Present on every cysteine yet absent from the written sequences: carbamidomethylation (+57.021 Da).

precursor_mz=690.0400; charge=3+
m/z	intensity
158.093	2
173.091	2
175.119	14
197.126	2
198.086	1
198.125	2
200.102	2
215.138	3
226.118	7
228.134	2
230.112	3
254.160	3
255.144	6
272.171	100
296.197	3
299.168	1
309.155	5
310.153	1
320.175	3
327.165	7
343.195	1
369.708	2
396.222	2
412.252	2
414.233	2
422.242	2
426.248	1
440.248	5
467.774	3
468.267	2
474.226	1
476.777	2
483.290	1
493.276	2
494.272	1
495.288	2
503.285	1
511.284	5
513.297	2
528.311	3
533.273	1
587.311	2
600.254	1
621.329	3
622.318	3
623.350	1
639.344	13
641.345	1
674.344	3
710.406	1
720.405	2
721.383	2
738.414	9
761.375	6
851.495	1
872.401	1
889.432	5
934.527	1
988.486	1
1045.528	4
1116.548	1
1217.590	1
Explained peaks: y1-NH3 (158.093); int TA (173.091); y1 (175.119); int TL-H2O (197.126); a2 (198.125); int AQ (200.102); int TL (215.138); b2 (226.118); int QV (228.134); int QT (230.112); y2-H2O (254.160); y2-NH3 (255.144); y2 (272.171); a3 (299.168); b3-H2O (309.155); b3 (327.165); int QTL (343.195); a4 (412.252); int QTLA (414.233); b4-H2O (422.242); b4 (440.248); y4 (474.226); a5 (483.290); b5-H2O (493.276); b5 (511.284); y5 (587.311); b6-H2O (621.329); b6-NH3 (622.318); b6 (639.344); y6 (674.344); b7-H2O (720.405); b7-NH3 (721.383); b7 (738.414); y7 (761.375); b8 (851.495); y8-NH3 (872.401); y8 (889.432); b9-H2O (934.527); y10 (1045.528); y11 (1116.548)
Candidates:
1) PQTLAQVLTAGVQSSLSDPR: very strong
Elemental formula: C88H150N26O31
Theoretical neutral mass: 2067.0960 Da
Precursor mass error: +1.0 ppm
Matched intensity: 87%
Backbone bonds with an ion: 16 of 19
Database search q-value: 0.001
Protein match: Retinol-binding protein 3 (Rbp3, P49194)
Position in protein: 67-86
Organism: Mus musculus
Specificity: one end was not made by the enzyme
Residues whose order the peaks leave open: P1-Q2, G11-V12, S17-D18

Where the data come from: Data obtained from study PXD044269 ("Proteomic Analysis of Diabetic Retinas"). Taxonomy: Mus musculus. Recorded for this sample: strain: C57BL/6J; material: retina; extract: global proteome (no glycan enrichment). The proteins underwent trypsin digestion. Data were collected with HCD fragmentation on LTQ Orbitrap Velos.